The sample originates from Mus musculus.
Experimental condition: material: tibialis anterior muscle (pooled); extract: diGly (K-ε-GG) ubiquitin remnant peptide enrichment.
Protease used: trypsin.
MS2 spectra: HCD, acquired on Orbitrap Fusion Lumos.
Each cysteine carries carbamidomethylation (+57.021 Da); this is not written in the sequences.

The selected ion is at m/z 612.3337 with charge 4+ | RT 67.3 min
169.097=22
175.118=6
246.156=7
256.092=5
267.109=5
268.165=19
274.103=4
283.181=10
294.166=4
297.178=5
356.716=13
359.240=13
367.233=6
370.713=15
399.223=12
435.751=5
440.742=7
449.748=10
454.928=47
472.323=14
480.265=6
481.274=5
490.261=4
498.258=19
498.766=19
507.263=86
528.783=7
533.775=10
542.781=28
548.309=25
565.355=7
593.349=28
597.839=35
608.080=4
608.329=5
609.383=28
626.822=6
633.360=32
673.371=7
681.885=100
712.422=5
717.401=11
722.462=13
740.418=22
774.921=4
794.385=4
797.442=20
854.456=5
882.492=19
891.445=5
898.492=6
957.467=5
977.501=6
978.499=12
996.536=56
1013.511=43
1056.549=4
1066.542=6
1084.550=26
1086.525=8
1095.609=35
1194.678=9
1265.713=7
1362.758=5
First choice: HRVSLFGTDAPAVVNCLHILAR (confident)
Mods: only the fixed ones | Elemental formula: C108H176N34O29S | Monoisotopic mass: 2445.3063 Da | Precursor error: -0.3 ppm | Share of listed intensity explained: 92% | Bond coverage: 19 of 21 | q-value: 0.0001 | Protein's organism: Mus musculus | Observed mass: 2445.306 Da | Stretches of unproven order: H1-R2, V3-S4
Annotated peaks: {"175.118": "y1", "246.156": "y2", "359.240": "y3", "472.323": "y4", "609.383": "y5", "722.462": "y6", "882.492": "y7", "996.536": "y8", "498.766": "y8^2+", "1095.609": "y9", "548.309": "y9^2+", "1194.678": "y10", "597.839": "y10^2+", "1265.713": "y11", "633.360": "y11^2+", "1362.758": "y12", "681.885": "y12^2+", "454.928": "y12^3+", "717.401": "y13^2+", "774.921": "y14^2+", "294.166": "b2", "480.265": "b4", "593.349": "b5", "297.178": "b5^2+", "740.418": "b6", "370.713": "b6^2+", "797.442": "b7", "399.223": "b7^2+", "898.492": "b8", "449.748": "b8^2+", "1013.511": "b9", "507.263": "b9^2+", "1084.550": "b10", "542.781": "b10^2+", "626.822": "b12^2+", "490.261": "y8-NH3^2+", "673.371": "y12-NH3^2+", "440.742": "b8-H2O^2+", "498.258": "b9-H2O^2+", "1066.542": "b10-H2O", "533.775": "b10-H2O^2+", "565.355": "a5", "712.422": "a6", "1056.549": "a10", "608.080": "parent-NH3^4+", "169.097": "internal AP", "256.092": "internal GTD-H2O", "268.165": "internal PAV", "274.103": "internal GTD", "367.233": "internal PAVV", "481.274": "internal PAVVN", "608.329": "parent-NH3^4+ isotope"}